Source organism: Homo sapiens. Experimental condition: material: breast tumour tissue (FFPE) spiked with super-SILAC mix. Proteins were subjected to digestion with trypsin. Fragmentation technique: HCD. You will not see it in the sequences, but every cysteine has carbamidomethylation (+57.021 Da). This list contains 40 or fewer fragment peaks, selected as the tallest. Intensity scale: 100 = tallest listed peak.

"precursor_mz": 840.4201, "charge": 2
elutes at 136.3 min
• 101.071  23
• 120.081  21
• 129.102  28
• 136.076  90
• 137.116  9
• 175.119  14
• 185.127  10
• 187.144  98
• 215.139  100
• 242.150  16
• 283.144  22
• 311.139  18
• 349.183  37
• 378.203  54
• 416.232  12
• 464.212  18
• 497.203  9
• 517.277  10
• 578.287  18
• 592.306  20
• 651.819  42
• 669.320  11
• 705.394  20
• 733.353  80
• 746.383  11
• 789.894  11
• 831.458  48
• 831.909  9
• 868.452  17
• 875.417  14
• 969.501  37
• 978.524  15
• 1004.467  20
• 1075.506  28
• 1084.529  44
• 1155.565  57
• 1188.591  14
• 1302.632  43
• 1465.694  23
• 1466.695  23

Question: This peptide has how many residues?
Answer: 14 residues.

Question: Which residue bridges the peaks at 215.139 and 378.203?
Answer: Between the peaks lies a gap of 163.064, matching tyrosine (Y), for which the residue mass is 163.063.

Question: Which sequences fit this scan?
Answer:
* TLYFADTYLKDSSR | 0.99

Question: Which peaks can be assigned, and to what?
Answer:
y1	175.119
y3	349.183
y4	464.212
y5	592.306
y6	705.394
y7	868.452
y8	969.501
y9	1084.529
y10	1155.565
y10 2+	578.287
y11	1302.632
y11 2+	651.819
y12	1465.694
y12 2+	733.353
y13 2+	789.894
b2	215.139
b3	378.203
a2	187.144
prec-NH3 2+	831.909
internal YF-CO	283.144
internal YF	311.139
internal YFAD	497.203
immonium F	120.081
immonium Y	136.076
y12 13C	1466.695

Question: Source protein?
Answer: LLGL scribble cell polarity complex component 2 (LLGL2, Q6P1M3), residues 715 to 728.

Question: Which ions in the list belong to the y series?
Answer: y1, y3, y4, y5, y6, y7, y8, y9, y10, y11, y12 and y13.